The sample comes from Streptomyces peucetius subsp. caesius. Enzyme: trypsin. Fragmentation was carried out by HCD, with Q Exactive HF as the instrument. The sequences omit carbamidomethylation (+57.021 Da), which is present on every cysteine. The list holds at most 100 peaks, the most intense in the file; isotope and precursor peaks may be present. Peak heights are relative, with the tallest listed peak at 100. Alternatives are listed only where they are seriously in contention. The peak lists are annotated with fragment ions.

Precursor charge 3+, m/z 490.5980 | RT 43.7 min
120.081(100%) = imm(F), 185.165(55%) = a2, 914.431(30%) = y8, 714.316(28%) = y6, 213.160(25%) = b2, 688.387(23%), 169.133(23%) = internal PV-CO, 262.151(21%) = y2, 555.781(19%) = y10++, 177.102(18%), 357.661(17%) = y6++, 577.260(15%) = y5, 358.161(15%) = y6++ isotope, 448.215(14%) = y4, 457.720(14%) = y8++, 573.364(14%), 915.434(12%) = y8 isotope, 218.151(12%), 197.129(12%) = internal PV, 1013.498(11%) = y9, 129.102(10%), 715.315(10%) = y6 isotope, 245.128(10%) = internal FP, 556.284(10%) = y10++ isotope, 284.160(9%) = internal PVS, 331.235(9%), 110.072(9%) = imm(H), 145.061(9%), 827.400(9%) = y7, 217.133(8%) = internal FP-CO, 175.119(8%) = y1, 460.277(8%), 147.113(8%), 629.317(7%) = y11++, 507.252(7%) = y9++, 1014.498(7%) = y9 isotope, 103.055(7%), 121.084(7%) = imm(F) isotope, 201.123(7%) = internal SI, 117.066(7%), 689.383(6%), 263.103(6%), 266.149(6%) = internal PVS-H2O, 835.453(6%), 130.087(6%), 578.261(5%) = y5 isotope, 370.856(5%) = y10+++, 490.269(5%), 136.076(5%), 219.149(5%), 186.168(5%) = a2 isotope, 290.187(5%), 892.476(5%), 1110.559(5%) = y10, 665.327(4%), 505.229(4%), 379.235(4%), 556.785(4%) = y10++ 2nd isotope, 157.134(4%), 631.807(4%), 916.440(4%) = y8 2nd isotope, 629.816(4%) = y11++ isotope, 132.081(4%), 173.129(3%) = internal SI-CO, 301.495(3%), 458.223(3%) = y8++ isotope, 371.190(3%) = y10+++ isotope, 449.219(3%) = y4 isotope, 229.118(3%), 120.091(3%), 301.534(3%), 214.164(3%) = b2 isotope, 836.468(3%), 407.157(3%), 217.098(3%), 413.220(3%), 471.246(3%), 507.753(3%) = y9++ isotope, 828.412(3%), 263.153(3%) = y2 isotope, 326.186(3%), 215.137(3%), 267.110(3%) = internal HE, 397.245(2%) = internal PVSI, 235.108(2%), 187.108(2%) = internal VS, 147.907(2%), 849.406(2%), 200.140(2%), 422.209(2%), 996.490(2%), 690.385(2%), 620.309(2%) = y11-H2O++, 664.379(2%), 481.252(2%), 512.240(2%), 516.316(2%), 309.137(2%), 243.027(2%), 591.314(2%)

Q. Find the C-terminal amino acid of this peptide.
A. The residue is arginine (R).

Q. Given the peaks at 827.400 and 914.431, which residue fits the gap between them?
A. The difference is 87.031, which corresponds to serine (S), residue mass 87.032.

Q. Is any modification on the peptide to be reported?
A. The answer is no.

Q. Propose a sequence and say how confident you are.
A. IVFPVSIHEGESR
Probability: 99%
Competing matches: none
Probable second peptide in the scan: SGFDIEIAK (2+, m/z 490.26): 145.061 -> b2 | 147.113 -> y1 | 218.151 -> y2 | 331.235 -> y3 | 407.157 -> b4 | 460.277 -> y4 | 573.364 -> y5 | 688.387 -> y6 | 835.453 -> y7 | 892.476 -> y8